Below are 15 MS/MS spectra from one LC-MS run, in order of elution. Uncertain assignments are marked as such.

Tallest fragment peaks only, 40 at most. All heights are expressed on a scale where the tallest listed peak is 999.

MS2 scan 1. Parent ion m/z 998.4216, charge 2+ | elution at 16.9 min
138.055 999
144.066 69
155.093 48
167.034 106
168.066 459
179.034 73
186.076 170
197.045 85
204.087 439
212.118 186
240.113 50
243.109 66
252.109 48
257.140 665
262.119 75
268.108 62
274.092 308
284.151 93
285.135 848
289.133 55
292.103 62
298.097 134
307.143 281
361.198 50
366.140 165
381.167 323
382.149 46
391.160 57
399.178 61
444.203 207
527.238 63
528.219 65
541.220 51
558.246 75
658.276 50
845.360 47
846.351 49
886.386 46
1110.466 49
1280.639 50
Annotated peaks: internal-NQ at 243.109 | a2 at 257.140 | internal-FN at 262.119 | b2 at 285.135 | y2-18 at 289.133 | internal-HC[Carbamidomethyl] at 298.097 | y2 at 307.143 | b3-18 at 381.167 | b3-17 at 382.149 | b3 at 399.178 | y3 at 444.203 | b4 at 527.238 | y4-18 at 541.220 | b5 at 658.276 | b14(2+) at 845.360 | y7 at 846.351 | b7 at 886.386 | y9 at 1110.466
Best candidate: HFNQMLDYTSAEN[Deamidated]HC[Carbamidomethyl]K (long shot); HFNQMLDYTSAENHC[Carbamidomethyl]K with an M+1 precursor (long shot)

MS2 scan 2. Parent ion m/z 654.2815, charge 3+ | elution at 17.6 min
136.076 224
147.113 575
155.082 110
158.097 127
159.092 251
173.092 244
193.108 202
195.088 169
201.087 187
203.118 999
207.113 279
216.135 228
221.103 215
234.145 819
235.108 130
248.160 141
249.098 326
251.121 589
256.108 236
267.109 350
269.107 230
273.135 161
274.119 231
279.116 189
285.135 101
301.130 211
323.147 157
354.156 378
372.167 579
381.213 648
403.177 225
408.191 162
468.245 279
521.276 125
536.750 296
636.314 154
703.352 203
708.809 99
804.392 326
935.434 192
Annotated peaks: imm Y at 136.076 | y1 at 147.113 | y2-18 at 216.135 | y2 at 234.145 | a2 at 251.121 | b2 at 279.116 | internal-GHQ at 323.147 | y3 at 381.213 | y6 at 703.352 | y11(2+) at 708.809
Best candidate: FMEHYYCFHGHQFSK (very likely)

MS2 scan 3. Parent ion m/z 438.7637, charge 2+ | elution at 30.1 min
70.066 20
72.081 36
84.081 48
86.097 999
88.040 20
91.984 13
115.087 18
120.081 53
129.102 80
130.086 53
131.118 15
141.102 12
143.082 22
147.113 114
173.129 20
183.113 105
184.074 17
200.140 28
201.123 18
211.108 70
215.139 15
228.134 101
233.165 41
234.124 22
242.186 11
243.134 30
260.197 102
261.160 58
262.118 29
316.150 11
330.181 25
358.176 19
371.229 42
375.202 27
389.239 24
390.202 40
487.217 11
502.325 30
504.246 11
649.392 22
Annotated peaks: imm K-17 at 84.081 | imm L/I at 86.097 | imm F at 120.081 | y1-18 at 129.102 | y1-17 at 130.086 | y1 at 147.113 | a2 at 200.140 | b2-17 at 211.108 | internal-LE-28 at 215.139 | b2 at 228.134 | internal-FL-28 at 233.165 | internal-NF-28 at 234.124 | y2-18 at 242.186 | internal-LE at 243.134 | y2 at 260.197 | internal-FL at 261.160 | internal-NF at 262.118 | b3-17 at 358.176 | y3-18 at 371.229 | b3 at 375.202 | y3 at 389.239 | internal-FLE at 390.202 | y4 at 502.325 | internal-NFLE at 504.246 | y5 at 649.392
Best candidate: INFLEIK (likely); LNFLEIK (long shot)
These differ only by I and L, which have the same mass.

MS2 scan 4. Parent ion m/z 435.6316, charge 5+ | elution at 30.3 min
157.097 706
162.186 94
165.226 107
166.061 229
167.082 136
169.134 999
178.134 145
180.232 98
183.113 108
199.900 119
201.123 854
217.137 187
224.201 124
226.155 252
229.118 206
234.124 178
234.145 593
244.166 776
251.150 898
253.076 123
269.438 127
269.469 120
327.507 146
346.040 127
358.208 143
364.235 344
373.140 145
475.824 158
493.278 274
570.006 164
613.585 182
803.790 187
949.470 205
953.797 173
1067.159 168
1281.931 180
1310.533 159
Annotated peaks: y2-18 at 226.155 | y2 at 244.166 | b2 at 251.150 | y3 at 358.208 | b3 at 364.235 | b4 at 493.278
Best candidate: LHLELDLQETTC[Carbamidomethyl]HIINPK (very likely)

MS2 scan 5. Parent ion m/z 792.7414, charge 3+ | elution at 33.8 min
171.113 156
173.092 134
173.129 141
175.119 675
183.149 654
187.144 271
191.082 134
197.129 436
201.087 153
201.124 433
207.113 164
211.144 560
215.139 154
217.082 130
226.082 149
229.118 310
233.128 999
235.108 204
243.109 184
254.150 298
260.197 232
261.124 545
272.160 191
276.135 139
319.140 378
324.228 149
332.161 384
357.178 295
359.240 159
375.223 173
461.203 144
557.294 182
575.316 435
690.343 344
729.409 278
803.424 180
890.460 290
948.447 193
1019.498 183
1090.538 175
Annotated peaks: y1 at 175.119 | a2 at 201.124 | b2 at 229.118 | internal-APY at 332.161 | b3 at 357.178 | y3 at 359.240 | internal-PYAE at 461.203 | y5 at 575.316 | y6 at 690.343 | y7 at 803.424 | y8 at 890.460 | y9 at 1019.498 | y10 at 1090.538
Best candidate: VEQLKQDLAPYAESLDSEALR with an M+1 precursor (very likely)

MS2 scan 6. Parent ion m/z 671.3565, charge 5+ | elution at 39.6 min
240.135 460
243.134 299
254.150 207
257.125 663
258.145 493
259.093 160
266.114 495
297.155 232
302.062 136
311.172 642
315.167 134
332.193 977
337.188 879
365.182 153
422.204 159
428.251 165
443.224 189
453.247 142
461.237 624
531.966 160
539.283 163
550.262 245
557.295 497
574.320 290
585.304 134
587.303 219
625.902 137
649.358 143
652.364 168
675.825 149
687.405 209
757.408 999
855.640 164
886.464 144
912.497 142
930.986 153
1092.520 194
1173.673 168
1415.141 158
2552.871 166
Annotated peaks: internal-GPV at 254.150 | internal-NAA at 257.125 | y2-17 at 258.145 | internal-PVN at 311.172 | y3-17 at 315.167 | y3 at 332.193 | y4-18 at 443.224 | internal-PVNAA at 453.247 | y4 at 461.237 | y5-17 at 557.295 | y5 at 574.320 | b5 at 587.303 | y6 at 687.405 | b7 at 757.408 | y10 at 1173.673
Best candidate: SLKEELGIEGPVNAAFVC[Carbamidomethyl]AGHHIVHIIQ[Deamidated]GQK (toss-up)

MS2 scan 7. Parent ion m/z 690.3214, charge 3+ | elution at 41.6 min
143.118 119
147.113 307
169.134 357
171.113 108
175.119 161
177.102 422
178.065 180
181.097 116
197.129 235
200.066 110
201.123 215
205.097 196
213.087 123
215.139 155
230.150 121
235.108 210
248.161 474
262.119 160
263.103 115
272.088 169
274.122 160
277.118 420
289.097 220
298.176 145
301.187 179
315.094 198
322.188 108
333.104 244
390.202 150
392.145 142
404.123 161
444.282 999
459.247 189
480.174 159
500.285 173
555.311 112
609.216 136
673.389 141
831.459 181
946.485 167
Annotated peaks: y1 at 147.113 | b2-18 at 200.066 | y2-18 at 230.150 | y2 at 248.161 | internal-PVT at 298.176 | b3-18 at 315.094 | b3 at 333.104 | internal-FEL at 390.202 | internal-DFE at 392.145 | internal-C[Carbamidomethyl]QD at 404.123 | y4 at 444.282 | b4 at 480.174 | y5-17 at 555.311 | b5 at 609.216 | y6 at 673.389 | y8 at 831.459 | y9 at 946.485
Best candidate: [Carbamyl]-SSDFELLC[Carbamidomethyl]QDGTTQPVTK (very likely)

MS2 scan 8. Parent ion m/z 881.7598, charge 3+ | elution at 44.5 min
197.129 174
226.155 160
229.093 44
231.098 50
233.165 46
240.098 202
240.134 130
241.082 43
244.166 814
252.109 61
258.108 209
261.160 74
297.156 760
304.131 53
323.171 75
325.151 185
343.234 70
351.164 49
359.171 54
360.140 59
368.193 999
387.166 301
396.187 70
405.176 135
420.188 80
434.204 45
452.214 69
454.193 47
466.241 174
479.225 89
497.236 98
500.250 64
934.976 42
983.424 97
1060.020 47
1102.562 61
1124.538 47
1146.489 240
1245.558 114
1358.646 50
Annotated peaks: y2-18 at 226.155 | y2 at 244.166 | y3 at 343.234 | a5 at 368.193 | b5 at 396.187 | y17(2+) at 934.976 | y19(2+) at 1060.020 | y10 at 1102.562 | y20(2+) at 1124.538
Best candidate: AGN[Ammonia-loss]GLESYTMAVNHLADLTTEEVPK (long shot)

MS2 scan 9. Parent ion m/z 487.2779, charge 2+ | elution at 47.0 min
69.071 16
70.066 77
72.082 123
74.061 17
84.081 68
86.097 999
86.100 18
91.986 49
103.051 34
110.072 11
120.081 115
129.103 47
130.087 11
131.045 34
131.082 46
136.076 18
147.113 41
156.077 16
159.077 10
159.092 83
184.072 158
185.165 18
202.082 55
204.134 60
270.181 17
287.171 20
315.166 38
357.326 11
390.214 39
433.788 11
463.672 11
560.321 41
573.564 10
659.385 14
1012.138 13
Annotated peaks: imm V at 72.082 | imm K-17 at 84.081 | imm L/I at 86.097 | a1 at 103.051 | y1-18 at 129.103 | y1-17 at 130.087 | b1 at 131.045 | y1 at 147.113 | imm W at 159.092 | b2-18 at 184.072 | b2 at 202.082 | y2 at 204.134 | internal-IVG at 270.181 | a3 at 287.171 | b3 at 315.166 | y3 at 390.214 | y5 at 560.321 | y6 at 659.385
Best candidate: [Carbamyl]-SAIVGLWGK (very likely)

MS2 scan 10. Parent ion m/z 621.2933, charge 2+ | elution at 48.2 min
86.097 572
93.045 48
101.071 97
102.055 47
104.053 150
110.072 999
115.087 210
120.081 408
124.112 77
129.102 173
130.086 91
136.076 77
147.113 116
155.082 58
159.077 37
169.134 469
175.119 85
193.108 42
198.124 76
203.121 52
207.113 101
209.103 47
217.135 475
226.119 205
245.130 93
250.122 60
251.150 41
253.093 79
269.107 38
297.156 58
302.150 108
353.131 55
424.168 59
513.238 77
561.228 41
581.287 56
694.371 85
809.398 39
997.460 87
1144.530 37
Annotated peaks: imm L/I at 86.097 | imm M at 104.053 | imm F at 120.081 | y1 at 175.119 | a2 at 217.135 | b2 at 245.130 | b3 at 302.150 | y5 at 581.287 | y6 at 694.371 | y7 at 809.398 | y9 at 997.460 | y10 at 1144.530
Best candidate: PFGMDLGAFMR (very likely)

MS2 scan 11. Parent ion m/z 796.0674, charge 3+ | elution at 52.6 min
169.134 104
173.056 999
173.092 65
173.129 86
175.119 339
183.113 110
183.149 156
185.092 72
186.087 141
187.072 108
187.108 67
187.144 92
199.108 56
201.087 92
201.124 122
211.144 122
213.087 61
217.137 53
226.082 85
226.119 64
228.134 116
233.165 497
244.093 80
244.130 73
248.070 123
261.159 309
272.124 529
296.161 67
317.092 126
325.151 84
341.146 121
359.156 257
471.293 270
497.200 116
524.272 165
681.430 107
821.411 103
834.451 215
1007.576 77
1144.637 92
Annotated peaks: b1 at 173.056 | internal-SI-28 at 173.129 | y1 at 175.119 | internal-SI-18 at 183.113 | internal-IP-28 at 183.149 | internal-VS at 187.108 | internal-PT at 199.108 | internal-SI at 201.124 | internal-IP at 211.144 | a2 at 244.130 | internal-SC[Carbamidomethyl] at 248.070 | b2 at 272.124 | internal-PPT at 296.161 | b3-18 at 341.146 | b3 at 359.156 | internal-PPTID at 524.272 | y15(2+) at 834.451 | y9 at 1007.576 | y10 at 1144.637
Best candidate: [Carbamyl]-EVSC[Carbamidomethyl]SIPPTIDHGIITFAVMR (toss-up)

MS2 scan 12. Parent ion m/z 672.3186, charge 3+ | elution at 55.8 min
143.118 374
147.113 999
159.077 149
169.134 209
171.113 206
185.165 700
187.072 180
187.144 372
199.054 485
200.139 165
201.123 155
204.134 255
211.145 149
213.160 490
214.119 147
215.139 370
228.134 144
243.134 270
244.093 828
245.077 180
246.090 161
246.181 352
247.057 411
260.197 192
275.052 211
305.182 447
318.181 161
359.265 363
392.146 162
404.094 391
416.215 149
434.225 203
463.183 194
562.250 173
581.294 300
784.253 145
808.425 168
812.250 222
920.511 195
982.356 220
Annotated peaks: y1 at 147.113 | b3 at 244.093 | y2 at 246.181 | internal-FAV at 318.181 | y3 at 359.265 | internal-DEF at 392.146 | internal-DEFA at 463.183 | a9 at 784.253 | b9 at 812.250 | y8 at 920.511 | b11 at 982.356
Best candidate: AGDADGDGMLGLDEFAVLVK with a sodium ion in place of a proton (+21.982 Da); the site is not settled (long shot); AGDADGDGMIGIDEFAVLVK plus a sodium ion in place of a proton (+21.982 Da), site not determined (long shot)
These differ only by I and L, which have the same mass.

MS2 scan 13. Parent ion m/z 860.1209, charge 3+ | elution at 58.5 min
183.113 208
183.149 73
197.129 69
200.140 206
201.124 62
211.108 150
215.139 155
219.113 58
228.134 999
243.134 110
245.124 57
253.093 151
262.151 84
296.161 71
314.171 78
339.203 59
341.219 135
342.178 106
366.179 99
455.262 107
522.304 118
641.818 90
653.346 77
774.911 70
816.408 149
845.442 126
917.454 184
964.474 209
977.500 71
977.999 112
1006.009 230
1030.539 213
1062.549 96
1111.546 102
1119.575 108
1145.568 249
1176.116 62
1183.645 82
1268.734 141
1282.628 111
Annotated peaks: nothing assigned
Best candidate: unassigned

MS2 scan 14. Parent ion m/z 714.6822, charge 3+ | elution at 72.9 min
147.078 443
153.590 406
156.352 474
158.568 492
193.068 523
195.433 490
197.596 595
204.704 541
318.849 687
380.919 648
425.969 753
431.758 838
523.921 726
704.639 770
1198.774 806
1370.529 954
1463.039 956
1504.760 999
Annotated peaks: nothing assigned
Best candidate: not identified

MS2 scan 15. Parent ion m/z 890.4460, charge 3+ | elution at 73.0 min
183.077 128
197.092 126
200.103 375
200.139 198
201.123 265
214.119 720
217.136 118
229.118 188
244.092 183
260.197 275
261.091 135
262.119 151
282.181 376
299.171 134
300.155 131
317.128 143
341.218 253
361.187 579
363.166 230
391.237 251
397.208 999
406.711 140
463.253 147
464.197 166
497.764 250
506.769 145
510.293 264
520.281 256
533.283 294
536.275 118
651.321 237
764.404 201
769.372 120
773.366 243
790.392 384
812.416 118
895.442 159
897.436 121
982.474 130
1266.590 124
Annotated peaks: b2-17 at 197.092 | b2 at 214.119 | y2 at 260.197 | internal-IPA at 282.181 | internal-ANI at 299.171 | internal-ALD at 300.155 | internal-MAN at 317.128 | b3 at 361.187 | y3 at 391.237 | internal-PALD at 397.208 | internal-NFMA at 464.197 | internal-PALDL at 510.293 | y4 at 520.281 | y5 at 651.321 | y6 at 764.404 | b7-17 at 773.366 | b7 at 790.392 | y8 at 982.474
Best candidate: VNFMANIPALDLSGDQAM[Oxidation]LMEMLK with an M+1 precursor (very likely)

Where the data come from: Recorded for this sample: organism: Vibrio anguillarum. Peptides were produced with trypsin as the protease. Fragment spectra were generated by HCD and measured on Q Exactive.